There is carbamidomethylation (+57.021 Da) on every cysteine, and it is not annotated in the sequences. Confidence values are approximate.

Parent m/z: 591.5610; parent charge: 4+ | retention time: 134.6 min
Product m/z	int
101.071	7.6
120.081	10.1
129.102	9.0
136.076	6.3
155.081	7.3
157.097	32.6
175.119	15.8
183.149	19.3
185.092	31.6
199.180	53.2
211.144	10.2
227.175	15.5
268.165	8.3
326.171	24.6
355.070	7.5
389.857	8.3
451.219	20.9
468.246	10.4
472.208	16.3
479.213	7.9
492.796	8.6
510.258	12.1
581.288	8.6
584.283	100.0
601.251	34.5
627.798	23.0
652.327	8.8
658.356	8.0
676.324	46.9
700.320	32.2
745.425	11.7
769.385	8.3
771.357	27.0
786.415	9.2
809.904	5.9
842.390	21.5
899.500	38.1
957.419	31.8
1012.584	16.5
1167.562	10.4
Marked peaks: 175.119 -> y1 | 472.208 -> y3 | 601.251 -> y4 | 700.320 -> y5 | 771.357 -> y6 | 842.390 -> y7 | 957.419 -> y8 | 479.213 -> y8(2+) | 1167.562 -> y10 | 584.283 -> y10(2+) | 389.857 -> y10(3+) | 627.798 -> y11(2+) | 676.324 -> y12(2+) | 451.219 -> y12(3+) | 809.904 -> y15(2+) | 227.175 -> b2 | 745.425 -> b6 | 899.500 -> b8 | 1012.584 -> b9 | 199.180 -> a2 | 155.081 -> PG internal | 157.097 -> PS-CO internal | 183.149 -> IP-CO internal | 185.092 -> PS internal | 211.144 -> IP internal | 268.165 -> PGI internal | 326.171 -> PLD internal | 468.246 -> PLDAA internal | 510.258 -> PSPLD internal | 101.071 -> Imm-Q | 120.081 -> Imm-F
Likeliest peptide: LLQDKFPGIPSPLDAAVECHR
ID confidence: 0.99
Formula: C105H167N29O31S
Monoisotopic mass: 2362.2104 Da
Error: +1.9 ppm
Bonds covered: 13 of 20
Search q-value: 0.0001
Neutral mass: 2362.215 Da
Order not shown by the fragments: Q3-F6, P7-G8, P12-L13, C19-H20

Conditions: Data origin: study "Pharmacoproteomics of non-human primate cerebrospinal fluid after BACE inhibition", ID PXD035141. Organism: Macaca mulatta. The proteins underwent trypsin digestion. MS/MS on Q Exactive, fragmentation by HCD.